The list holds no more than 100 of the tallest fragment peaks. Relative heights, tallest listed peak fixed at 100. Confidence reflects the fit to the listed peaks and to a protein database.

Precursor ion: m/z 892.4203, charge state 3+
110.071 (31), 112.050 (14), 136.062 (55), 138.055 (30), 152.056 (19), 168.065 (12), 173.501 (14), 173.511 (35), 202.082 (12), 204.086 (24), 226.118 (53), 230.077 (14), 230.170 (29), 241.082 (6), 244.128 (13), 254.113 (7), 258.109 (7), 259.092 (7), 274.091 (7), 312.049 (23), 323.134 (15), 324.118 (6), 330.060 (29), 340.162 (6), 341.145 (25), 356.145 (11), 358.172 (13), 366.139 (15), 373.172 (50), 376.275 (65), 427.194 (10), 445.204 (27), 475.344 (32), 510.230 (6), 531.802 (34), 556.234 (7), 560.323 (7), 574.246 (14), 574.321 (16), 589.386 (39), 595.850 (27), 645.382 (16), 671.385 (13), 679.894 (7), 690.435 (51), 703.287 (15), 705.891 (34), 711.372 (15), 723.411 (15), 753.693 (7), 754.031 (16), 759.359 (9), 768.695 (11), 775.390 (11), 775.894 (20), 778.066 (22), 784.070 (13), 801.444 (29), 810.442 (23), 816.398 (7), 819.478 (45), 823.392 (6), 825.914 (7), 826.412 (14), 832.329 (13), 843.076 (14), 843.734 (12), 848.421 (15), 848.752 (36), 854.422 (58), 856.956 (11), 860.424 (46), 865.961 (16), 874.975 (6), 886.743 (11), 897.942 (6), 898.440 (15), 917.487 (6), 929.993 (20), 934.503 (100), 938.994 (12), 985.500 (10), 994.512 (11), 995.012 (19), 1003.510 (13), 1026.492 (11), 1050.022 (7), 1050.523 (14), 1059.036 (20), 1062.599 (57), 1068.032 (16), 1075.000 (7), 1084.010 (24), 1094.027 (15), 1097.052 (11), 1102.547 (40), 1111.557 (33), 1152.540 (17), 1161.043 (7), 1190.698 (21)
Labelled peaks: 373.172 [y3 +PQE] | 510.230 [y4 +H] | 574.321 [b6++] | 775.390 [b10++] | 825.914 [b11++ +T] | 854.422 [b12++ +G] | 897.942 [b13++ +S] | 1026.492 [b15++ +QE] | 258.109 [y2-H2O] | 259.092 [y2-NH3] | 356.145 [y3-NH3] | 1075.000 [b16-NH3++] | 886.743 [parent-NH3+++] | 110.071 [imm. H] | 230.170 [cleaved tag] | 775.894 [b10++ isotope]
Peptide: (+229.16)-EK(+229.16)SSQESGEETGSQENHPQE
Est. probability: 80%
Other possibilities: another sequence or form 20%
Measured neutral mass: 2674.239 Da

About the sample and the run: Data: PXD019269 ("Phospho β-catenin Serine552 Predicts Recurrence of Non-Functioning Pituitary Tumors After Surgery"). Derived from Homo sapiens. Experimental condition: material: pituitary tumour tissue; clinical group: non-functioning pituitary tumour; extract: TiO2 phosphopeptide enrichment; tmt channels: non-invasive/non-recurrent (126), invasive (127, 129), recurrent (130); fraction: bRPLC fraction 9. Enzyme used for proteolysis: trypsin. MS instrument: LTQ Orbitrap | fragmentation: HCD.